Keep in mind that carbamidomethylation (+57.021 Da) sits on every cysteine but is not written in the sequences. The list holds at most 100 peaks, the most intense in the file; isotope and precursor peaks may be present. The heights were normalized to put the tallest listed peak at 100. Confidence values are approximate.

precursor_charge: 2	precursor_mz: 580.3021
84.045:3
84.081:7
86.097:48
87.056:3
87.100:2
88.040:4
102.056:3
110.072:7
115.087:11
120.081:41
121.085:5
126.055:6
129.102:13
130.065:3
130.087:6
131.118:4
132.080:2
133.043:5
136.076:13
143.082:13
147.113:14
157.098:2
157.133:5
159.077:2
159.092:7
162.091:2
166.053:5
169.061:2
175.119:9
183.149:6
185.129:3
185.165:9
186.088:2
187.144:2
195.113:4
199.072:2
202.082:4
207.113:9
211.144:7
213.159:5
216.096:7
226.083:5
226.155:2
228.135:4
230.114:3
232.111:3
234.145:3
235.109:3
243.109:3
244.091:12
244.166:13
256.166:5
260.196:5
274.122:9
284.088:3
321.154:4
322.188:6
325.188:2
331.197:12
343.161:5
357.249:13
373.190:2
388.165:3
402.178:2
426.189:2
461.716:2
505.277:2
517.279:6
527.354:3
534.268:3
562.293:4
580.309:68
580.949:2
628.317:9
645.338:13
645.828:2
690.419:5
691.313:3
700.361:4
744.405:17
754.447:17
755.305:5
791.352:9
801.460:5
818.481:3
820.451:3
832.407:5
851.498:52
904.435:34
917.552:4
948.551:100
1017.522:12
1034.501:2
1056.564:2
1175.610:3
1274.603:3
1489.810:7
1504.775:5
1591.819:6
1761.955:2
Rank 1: AALCVQWSPK (confident, 99%)
Chemical formula: C52H82N14O14S; Monoisotopic mass: 1158.5856 Da; Matched intensity: 29%
Marked peaks:
mz,ion
84.045,immonium Q-NH3
84.081,immonium K-NH3
86.097,immonium L/I
87.100,immonium L/I iso1
115.087,a(2)
129.102,y(1)-H2O
130.087,y(1)-NH3
133.043,immonium C(cam)
143.082,b(2)
147.113,y(1)
159.092,immonium W
226.155,y(2)-H2O
244.166,y(2)
256.166,b(3)
331.197,y(3)
373.190,int. LCV
388.165,int. CVQ
402.178,int. QWS
517.279,y(4)
645.338,y(5)
744.405,y(6)
904.435,y(7)
1017.522,y(8)

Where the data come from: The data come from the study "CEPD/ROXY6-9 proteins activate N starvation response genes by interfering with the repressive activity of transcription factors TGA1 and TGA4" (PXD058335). In terms of species, the sample is from Arabidopsis thaliana. Proximity labeling (TurboID) was used to identify proteins near the glutaredoxin-like protein ROXY9/CEPD in Arabidopsis roots, to understand how CEPDs activate nitrogen starvation response genes through TGA1/TGA4 transcription factors. Roots from UBQ10:HA2-TurboID-ROXY9 lines (cepd quadruple mutant background) and a UBQ10:HA2-TurboID control line, grown under full-nutrition or full-to-low nitrogen transfer regimes, were biotin-labeled in 4 independent experiments. The sample: strain: Col-0; material: root; treatment: biotin 150 µM, 1 h; extract: streptavidin pull-down of biotinylated proteins. Digestion protease: trypsin. The measurements were made on Q Exactive HF. Fragment m/z values are singly charged equivalents where a charge could be assigned, and as recorded otherwise.